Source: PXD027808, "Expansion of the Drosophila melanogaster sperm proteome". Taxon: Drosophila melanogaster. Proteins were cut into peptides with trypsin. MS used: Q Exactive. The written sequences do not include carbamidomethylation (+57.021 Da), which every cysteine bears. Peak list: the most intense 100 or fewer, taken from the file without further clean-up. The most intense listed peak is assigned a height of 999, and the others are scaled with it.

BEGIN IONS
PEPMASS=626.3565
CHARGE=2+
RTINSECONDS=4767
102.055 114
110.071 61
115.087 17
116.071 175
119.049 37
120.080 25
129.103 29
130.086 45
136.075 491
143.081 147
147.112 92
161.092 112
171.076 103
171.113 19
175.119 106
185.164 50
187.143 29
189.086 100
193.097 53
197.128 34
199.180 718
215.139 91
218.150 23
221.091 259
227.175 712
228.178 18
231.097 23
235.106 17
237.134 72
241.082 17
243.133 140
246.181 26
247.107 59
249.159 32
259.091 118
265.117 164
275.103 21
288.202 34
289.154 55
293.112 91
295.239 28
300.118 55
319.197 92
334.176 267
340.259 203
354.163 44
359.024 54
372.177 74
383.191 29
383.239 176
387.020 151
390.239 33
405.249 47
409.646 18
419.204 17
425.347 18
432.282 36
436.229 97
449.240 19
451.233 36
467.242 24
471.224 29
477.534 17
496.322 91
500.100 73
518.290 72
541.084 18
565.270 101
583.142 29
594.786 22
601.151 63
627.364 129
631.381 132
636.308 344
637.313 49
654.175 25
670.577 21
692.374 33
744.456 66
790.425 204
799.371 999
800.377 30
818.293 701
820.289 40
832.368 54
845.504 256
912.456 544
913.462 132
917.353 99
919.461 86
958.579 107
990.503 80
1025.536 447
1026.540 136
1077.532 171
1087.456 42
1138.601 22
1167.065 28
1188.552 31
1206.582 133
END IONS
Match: LLLLYAENFR
Conf.: very high, 99%
Other contenders: -
Cleavages seen: 7 of 9; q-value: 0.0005; Source protein: Coiled-coil domain-containing protein lobo (lobo, Q4V516); Organism: Drosophila melanogaster; Precursor neutral mass: 1250.698 Da
Fragment ions: y1 +R (175.12), y3 +NF (436.23), y4 +E (565.27), y5 +A (636.31), y6 +Y (799.37), y7 +L (912.46), y8 +L (1025.54), b2 +LL (227.18), b3 +L (340.26), y3-NH3 (419.20), a2 (199.18), int YA (235.11), int LLY (390.24), immonium E (102.06), immonium F (120.08), immonium Y (136.08), b2 iso1 (228.18), y5 iso1 (637.31), y6 iso1 (800.38), y7 iso1 (913.46), y8 iso1 (1026.54)
Further peaks fit a co-eluting peptide: STEELLESAEYMIHVK (3+, m/z 626.98): y1 (147.11), b2 (189.09), y2 (246.18), y3 (383.24), y4 (496.32), y5 (627.36), y6 (790.43), y7 (919.46), y8 (990.50), y9 (1077.53), y10 (1206.58)